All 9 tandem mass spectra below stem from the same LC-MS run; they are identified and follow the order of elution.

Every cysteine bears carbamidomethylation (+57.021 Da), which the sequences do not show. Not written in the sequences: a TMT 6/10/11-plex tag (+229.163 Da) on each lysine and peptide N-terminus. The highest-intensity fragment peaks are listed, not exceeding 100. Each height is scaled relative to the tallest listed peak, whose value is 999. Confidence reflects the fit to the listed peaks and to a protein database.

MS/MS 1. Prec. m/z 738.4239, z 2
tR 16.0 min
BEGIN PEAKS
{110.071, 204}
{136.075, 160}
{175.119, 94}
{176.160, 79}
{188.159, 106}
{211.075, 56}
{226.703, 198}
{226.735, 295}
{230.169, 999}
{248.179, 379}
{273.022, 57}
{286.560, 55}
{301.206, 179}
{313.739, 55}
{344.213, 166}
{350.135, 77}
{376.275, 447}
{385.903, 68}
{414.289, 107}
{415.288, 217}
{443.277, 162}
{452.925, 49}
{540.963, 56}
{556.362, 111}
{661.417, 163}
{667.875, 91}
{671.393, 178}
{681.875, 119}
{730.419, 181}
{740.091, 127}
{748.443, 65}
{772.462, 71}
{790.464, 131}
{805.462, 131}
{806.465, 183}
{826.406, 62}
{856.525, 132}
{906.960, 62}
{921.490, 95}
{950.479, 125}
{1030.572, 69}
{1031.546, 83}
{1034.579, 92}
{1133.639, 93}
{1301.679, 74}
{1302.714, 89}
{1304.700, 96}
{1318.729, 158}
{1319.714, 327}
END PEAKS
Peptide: NVIDGSGVEK
Posterior probability: 0.99
Other candidates: nothing close
Modified residues: only the fixed ones; Theoretical neutral mass: 1474.8397 Da; Intensity explained: 38%; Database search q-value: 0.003; Precursor neutral mass: 1474.833 Da; Order not shown by the fragments: G7-E9
Identified fragments:
- 230.17: whole tag
- 344.21: b1
- 376.28: y1
- 415.29: a2
- 443.28: b2
- 556.36: b3
- 661.42: y4
- 671.39: b4
- 730.42: y5-H2O
- 748.44: y5
- 805.46: y6

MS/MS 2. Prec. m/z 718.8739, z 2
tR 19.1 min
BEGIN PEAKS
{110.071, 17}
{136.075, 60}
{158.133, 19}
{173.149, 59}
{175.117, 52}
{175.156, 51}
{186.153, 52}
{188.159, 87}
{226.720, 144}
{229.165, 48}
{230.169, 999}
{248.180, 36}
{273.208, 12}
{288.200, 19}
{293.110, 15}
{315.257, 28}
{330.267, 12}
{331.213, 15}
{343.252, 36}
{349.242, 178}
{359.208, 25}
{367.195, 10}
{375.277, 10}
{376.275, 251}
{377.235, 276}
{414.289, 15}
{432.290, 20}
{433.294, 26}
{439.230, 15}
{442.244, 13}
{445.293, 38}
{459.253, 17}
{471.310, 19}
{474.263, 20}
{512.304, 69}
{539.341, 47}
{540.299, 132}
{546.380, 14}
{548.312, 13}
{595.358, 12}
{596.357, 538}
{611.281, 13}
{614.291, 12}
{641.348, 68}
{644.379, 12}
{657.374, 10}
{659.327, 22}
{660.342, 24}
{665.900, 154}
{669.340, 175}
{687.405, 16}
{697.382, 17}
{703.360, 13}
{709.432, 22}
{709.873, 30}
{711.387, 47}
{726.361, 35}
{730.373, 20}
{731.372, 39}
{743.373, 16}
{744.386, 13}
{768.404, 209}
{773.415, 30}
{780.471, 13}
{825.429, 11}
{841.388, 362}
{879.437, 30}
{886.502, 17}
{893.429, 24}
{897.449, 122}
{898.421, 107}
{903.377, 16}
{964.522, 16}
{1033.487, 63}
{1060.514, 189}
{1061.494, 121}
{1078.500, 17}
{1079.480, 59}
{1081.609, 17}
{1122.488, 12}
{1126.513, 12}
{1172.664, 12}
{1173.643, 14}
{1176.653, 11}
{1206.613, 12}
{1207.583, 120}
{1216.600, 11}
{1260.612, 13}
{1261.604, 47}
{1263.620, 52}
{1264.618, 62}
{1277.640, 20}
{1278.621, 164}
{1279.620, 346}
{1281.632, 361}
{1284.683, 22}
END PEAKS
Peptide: FYEGDGYK
Posterior probability: 0.99
Other candidates: nothing close
Modified residues: only the fixed ones; Theoretical neutral mass: 1435.7389 Da; Intensity explained: 56%; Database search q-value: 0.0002; Precursor neutral mass: 1435.733 Da; Order not shown by the fragments: none
Identified fragments:
- 136.08: imm. Y
- 230.17: whole tag
- 293.11: int(YE)
- 349.24: a1
- 376.28: y1
- 377.24: b1
- 512.30: a2
- 539.34: y2
- 540.30: b2
- 596.36: y3
- 641.35: a3
- 669.34: b3
- 709.87: prec-H2O^2
- 711.39: y4
- 726.36: b4
- 768.40: y5
- 841.39: b5
- 879.44: y6-H2O
- 897.45: y6
- 898.42: b6
- 1060.51: y7

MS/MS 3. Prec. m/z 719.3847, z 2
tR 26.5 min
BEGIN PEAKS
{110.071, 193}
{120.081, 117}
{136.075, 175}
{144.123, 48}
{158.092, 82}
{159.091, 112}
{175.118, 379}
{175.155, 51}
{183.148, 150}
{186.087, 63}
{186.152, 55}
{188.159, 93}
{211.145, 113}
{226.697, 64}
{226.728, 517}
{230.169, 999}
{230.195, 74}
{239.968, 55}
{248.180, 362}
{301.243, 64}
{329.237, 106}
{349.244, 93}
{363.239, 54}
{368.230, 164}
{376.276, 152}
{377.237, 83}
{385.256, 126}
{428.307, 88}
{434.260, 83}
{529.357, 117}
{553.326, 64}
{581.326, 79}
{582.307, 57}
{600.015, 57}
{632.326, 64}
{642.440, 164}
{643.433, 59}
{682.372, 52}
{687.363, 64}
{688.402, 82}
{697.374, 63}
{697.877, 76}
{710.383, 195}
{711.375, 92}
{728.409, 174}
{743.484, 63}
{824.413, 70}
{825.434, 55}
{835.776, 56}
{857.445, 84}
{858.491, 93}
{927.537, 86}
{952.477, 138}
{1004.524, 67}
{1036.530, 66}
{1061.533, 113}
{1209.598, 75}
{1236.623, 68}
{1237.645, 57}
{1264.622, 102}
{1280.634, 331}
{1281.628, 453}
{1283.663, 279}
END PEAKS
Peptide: FGFEGGQTPLR
Posterior probability: 0.99
Other candidates: nothing close
Modified residues: only the fixed ones; Theoretical neutral mass: 1436.7615 Da; Intensity explained: 39%; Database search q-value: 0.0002; Protein match: Ribosomal protein L18e/L15 superfamily protein (MUB3.19, Q9FLF3); Organism: Arabidopsis thaliana; Precursor neutral mass: 1436.755 Da; Order not shown by the fragments: P9-L10
Identified fragments:
- 120.08: imm. F
- 158.09: y1-NH3
- 175.12: y1
- 230.17: whole tag
- 349.24: a1
- 368.23: y3-NH3
- 377.24: b1
- 385.26: y3
- 434.26: b2
- 553.33: a3
- 581.33: b3
- 682.37: a4
- 710.38: b4
- 711.38: y7-NH3
- 728.41: y7
- 824.41: b6
- 857.45: y8
- 952.48: b7
- 1004.52: y9
- 1061.53: y10

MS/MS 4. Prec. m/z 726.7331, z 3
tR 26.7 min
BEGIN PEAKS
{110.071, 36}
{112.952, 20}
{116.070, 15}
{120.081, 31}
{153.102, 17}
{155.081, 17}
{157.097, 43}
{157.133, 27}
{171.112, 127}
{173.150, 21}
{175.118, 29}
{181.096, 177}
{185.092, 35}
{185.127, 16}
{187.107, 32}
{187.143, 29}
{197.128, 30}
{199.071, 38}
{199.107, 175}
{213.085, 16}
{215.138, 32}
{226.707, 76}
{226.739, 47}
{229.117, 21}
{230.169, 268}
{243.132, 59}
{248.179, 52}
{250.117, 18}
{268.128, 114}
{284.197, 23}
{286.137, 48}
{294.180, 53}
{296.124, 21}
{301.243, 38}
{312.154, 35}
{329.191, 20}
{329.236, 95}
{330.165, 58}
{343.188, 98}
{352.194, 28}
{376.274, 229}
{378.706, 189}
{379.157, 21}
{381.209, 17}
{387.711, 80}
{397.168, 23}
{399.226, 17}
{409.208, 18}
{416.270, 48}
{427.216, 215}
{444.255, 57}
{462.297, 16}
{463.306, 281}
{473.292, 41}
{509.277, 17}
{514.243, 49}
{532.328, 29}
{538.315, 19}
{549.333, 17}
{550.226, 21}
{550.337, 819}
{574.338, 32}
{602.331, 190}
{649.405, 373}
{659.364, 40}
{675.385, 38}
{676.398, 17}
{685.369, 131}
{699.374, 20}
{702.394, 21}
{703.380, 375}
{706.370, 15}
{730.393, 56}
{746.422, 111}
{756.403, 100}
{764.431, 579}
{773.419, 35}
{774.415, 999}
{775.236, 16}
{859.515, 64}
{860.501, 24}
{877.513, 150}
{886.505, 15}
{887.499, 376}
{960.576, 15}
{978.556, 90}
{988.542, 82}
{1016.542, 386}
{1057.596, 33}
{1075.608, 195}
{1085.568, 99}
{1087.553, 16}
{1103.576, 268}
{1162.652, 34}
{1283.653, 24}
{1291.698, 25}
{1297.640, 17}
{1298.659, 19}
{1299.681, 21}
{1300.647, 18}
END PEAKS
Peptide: VSGETAIESPTIDVSSK
Posterior probability: 0.99
Other candidates: nothing close
Modified residues: only the fixed ones; Theoretical neutral mass: 2177.1833 Da; Intensity explained: 84%; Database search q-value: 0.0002; Precursor neutral mass: 2177.177 Da; Order not shown by the fragments: none
Identified fragments:
- 157.10: int(SP-CO)
- 157.13: int(AI-CO)
- 171.11: int(PT-CO)
- 181.10: int(PT-H2O)
- 185.09: int(SP)
- 185.13: int(AI)
- 187.11: int(VS)
- 187.14: int(TI-CO)
- 197.13: int(TI-H2O)
- 199.11: int(PT)
- 215.14: int(TI)
- 229.12: int(ID)
- 230.17: whole tag
- 243.13: int(IE)
- 268.13: int(SPT-H2O)
- 286.14: int(SPT)
- 301.24: a1
- 312.15: int(IES-H2O)
- 329.24: b1
- 330.17: int(IES)
- 376.27: y1
- 399.23: int(SPTI)
- 416.27: b2
- 427.22: int(IESP)
- 463.31: y2
- 473.29: b3
- 532.33: y3-H2O
- 538.32: y8^2
- 550.34: y3
- 574.34: a4
- 602.33: b4
- 649.41: y4
- 675.39: a5
- 676.40: a5 13C
- 685.37: b5-H2O
- 703.38: b5
- 746.42: y5-H2O
- 756.40: b6-H2O
- 764.43: y5
- 774.42: b6
- 859.52: a7
- 877.51: y6
- 887.50: b7
- 978.56: y7
- 988.54: a8
- 1016.54: b8
- 1057.60: y8-H2O
- 1075.61: y8
- 1085.57: b9-H2O
- 1103.58: b9
- 1162.65: y9
- 1283.65: b11-H2O
- 1291.70: y10

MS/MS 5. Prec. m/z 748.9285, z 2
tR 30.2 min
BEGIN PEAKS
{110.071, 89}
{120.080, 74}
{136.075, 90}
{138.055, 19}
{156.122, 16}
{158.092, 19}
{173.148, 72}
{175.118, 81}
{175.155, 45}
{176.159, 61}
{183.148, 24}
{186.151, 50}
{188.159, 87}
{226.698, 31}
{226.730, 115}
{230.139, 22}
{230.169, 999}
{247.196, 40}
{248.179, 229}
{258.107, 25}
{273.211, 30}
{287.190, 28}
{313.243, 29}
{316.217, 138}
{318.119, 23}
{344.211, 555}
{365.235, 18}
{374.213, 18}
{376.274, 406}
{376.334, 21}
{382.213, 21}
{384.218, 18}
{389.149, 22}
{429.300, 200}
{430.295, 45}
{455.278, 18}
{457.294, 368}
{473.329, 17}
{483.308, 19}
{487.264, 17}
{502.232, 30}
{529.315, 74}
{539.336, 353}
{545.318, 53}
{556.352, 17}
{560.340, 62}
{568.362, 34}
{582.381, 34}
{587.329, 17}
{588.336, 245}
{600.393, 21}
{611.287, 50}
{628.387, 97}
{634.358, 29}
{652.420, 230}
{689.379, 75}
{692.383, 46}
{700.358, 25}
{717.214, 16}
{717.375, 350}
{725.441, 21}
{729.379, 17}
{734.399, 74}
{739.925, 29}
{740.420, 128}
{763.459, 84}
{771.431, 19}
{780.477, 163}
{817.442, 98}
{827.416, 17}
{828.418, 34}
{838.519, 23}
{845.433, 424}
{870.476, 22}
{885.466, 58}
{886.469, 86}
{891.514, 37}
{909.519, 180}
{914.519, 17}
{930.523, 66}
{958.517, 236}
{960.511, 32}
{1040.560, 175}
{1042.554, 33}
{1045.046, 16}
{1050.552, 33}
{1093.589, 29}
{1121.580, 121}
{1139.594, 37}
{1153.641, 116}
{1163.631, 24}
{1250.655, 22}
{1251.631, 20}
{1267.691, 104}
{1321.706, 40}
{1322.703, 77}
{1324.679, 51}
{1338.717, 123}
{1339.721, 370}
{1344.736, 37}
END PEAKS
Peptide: NLMEQLYK
Posterior probability: 0.99
Other candidates: nothing close
Modified residues: only the fixed ones; Theoretical neutral mass: 1495.8474 Da; Intensity explained: 64%; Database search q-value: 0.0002; Precursor neutral mass: 1495.842 Da; Order not shown by the fragments: none
Identified fragments:
- 136.08: imm. Y
- 230.17: whole tag
- 258.11: int(EQ)
- 316.22: a1
- 344.21: b1
- 376.27: y1
- 389.15: int(MEQ)
- 429.30: a2
- 430.30: a2 13C
- 457.29: b2
- 502.23: int(LMEQ)
- 539.34: y2
- 560.34: a3
- 588.34: b3
- 652.42: y3
- 689.38: a4
- 717.38: b4
- 739.93: prec-H2O^2
- 740.42: prec-NH3^2
- 780.48: y4
- 817.44: a5
- 827.42: b5-H2O
- 845.43: b5
- 891.51: y5-H2O
- 909.52: y5
- 930.52: a6
- 958.52: b6
- 1040.56: y6
- 1093.59: a7
- 1121.58: b7
- 1153.64: y7

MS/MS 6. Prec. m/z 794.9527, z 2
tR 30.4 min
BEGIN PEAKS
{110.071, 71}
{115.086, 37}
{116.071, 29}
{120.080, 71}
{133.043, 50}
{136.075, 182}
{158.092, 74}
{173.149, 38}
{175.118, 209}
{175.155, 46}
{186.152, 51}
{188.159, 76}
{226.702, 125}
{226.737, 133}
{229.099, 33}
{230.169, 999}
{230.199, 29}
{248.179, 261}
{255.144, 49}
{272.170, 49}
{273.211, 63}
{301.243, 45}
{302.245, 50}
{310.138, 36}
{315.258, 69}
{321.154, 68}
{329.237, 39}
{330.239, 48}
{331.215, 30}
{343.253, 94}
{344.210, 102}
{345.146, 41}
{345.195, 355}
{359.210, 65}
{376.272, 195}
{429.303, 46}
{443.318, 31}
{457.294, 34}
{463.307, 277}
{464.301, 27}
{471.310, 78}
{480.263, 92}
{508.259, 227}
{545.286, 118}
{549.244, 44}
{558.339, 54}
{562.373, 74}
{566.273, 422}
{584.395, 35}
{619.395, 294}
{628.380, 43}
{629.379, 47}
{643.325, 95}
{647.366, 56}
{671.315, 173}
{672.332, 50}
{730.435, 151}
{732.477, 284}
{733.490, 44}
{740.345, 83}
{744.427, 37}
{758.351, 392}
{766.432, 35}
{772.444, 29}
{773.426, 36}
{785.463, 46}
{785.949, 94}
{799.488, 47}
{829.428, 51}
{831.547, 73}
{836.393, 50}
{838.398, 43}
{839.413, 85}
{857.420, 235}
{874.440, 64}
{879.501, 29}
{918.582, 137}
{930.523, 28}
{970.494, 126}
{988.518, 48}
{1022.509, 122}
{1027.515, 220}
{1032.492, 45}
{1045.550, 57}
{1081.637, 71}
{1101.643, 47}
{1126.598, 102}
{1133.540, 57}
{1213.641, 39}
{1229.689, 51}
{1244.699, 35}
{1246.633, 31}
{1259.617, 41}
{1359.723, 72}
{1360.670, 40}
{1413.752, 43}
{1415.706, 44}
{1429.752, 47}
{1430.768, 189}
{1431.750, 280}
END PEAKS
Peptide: DYYSVLGVSK
Posterior probability: 0.99
Other candidates: nothing close
Modified residues: only the fixed ones; Theoretical neutral mass: 1587.8914 Da; Intensity explained: 50%; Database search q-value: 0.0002; Precursor neutral mass: 1587.891 Da; Order not shown by the fragments: none
Identified fragments:
- 136.08: imm. Y
- 230.17: whole tag
- 345.20: b1
- 376.27: y1
- 463.31: y2
- 480.26: a2
- 508.26: b2
- 562.37: y3
- 619.40: y4
- 643.33: a3
- 671.32: b3
- 732.48: y5
- 733.49: y5 13C
- 740.35: b4-H2O
- 758.35: b4
- 785.95: prec-H2O^2
- 829.43: a5
- 831.55: y6
- 839.41: b5-H2O
- 857.42: b5
- 918.58: y7
- 970.49: b6
- 1027.52: b7
- 1081.64: y8
- 1126.60: b8
- 1213.64: b9
- 1244.70: y9

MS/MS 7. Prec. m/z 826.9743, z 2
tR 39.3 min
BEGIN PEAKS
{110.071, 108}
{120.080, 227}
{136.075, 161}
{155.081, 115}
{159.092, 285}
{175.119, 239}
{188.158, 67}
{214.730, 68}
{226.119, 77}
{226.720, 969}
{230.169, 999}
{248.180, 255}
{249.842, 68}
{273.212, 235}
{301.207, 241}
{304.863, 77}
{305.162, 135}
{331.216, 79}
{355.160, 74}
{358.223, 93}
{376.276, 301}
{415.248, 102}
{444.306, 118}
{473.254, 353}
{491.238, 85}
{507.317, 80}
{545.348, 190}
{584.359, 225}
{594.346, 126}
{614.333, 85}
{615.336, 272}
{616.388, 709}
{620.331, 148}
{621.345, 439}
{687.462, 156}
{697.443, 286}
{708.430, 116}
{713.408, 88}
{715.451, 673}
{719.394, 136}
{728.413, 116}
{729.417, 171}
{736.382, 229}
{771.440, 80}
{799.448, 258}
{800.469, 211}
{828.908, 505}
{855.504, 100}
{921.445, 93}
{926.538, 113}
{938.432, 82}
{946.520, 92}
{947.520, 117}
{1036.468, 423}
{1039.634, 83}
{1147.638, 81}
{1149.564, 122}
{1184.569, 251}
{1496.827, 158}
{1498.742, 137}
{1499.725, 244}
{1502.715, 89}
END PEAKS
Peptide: ANAELAFLSMK
Posterior probability: 0.99
Other candidates: nothing close
Modified residues: only the fixed ones; Theoretical neutral mass: 1651.9373 Da; Intensity explained: 23%; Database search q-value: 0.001; Precursor neutral mass: 1651.934 Da; Order not shown by the fragments: A3-E4
Identified fragments:
- 120.08: imm. F
- 230.17: whole tag
- 273.21: a1
- 301.21: b1
- 376.28: y1
- 415.25: b2
- 507.32: y2
- 594.35: y3
- 615.34: b4
- 728.41: b5
- 799.45: b6
- 946.52: b7

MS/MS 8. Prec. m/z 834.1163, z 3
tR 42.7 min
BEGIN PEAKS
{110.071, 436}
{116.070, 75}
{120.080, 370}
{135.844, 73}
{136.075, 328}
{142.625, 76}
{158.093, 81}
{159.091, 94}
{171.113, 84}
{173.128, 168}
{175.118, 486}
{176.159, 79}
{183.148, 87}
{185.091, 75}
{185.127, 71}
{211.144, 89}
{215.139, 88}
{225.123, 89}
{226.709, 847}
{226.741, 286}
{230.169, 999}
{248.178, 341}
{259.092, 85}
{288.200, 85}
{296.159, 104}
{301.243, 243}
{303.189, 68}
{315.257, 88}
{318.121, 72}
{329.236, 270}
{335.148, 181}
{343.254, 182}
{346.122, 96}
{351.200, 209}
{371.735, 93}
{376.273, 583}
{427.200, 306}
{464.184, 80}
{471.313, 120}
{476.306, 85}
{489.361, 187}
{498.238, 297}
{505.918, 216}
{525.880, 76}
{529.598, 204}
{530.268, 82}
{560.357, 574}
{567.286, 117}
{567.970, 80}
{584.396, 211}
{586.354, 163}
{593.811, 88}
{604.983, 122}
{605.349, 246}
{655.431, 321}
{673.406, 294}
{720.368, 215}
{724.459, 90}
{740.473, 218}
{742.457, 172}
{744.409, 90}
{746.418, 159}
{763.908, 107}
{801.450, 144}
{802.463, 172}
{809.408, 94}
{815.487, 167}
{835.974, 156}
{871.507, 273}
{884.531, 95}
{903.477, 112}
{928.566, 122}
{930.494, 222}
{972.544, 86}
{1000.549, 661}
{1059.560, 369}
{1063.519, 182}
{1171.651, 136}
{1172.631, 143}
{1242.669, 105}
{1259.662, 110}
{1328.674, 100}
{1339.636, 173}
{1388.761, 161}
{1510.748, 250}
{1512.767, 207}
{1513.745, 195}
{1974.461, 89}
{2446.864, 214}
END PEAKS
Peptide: LQIASEEIGASLEEQSGGALLR
Posterior probability: 0.99
Other candidates: nothing close
Modified residues: only the fixed ones; Theoretical neutral mass: 2499.3383 Da; Intensity explained: 32%; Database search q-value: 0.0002; Precursor neutral mass: 2499.327 Da; Order not shown by the fragments: I8-A10, G17-L20
Identified fragments:
- 158.09: y1-NH3
- 175.12: y1
- 230.17: whole tag
- 288.20: y2
- 315.26: a1
- 343.25: b1
- 346.12: int(SEE)
- 471.31: b2
- 530.27: y10^2
- 584.40: b3
- 586.35: y6
- 655.43: b4
- 673.41: y7
- 724.46: b5-H2O
- 742.46: b5
- 801.45: y8
- 871.51: b6
- 930.49: y9
- 972.54: a7
- 1000.55: b7
- 1059.56: y10
- 1172.63: y11
- 1242.67: y12-NH3
- 1259.66: y12

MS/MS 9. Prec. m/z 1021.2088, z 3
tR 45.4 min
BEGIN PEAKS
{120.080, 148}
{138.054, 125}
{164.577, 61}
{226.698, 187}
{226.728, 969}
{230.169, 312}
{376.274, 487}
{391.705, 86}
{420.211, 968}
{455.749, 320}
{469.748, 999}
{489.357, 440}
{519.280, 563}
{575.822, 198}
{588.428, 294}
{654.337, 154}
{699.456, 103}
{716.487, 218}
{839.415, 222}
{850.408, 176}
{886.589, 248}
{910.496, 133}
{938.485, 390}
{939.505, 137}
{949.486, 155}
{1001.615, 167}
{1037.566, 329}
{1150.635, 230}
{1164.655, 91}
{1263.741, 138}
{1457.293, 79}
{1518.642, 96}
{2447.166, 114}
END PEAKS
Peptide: AHTDAGGVVLLFQDDEYDGLQVLK
Posterior probability: 0.99
Other candidates: nothing close
Modified residues: only the fixed ones; Theoretical neutral mass: 3060.6174 Da; Intensity explained: 75%; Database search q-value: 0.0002; Precursor neutral mass: 3060.605 Da; Order not shown by the fragments: A1-D4, A5-G6, F12-E16, G19-L20
Identified fragments:
- 120.08: imm. F
- 230.17: whole tag
- 376.27: y1
- 391.71: b6^2
- 420.21: b7^2
- 469.75: b8^2
- 489.36: y2
- 519.28: b9^2
- 575.82: b10^2
- 588.43: y3
- 654.34: b4
- 699.46: y4-NH3
- 716.49: y4
- 839.42: b7
- 886.59: y6
- 910.50: a8
- 938.49: b8
- 949.49: b16^2
- 1001.62: y7
- 1037.57: b9
- 1150.64: b10
- 1263.74: b11

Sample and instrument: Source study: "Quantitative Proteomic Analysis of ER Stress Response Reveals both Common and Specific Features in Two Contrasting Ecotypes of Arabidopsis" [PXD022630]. The origin of the sample is Arabidopsis thaliana. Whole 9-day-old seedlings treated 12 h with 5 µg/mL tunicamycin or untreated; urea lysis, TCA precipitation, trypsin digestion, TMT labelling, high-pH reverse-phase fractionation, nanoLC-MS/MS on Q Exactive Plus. Conditions of this sample: material: whole seedlings. Proteolysis: trypsin. The data were collected using HCD fragmentation.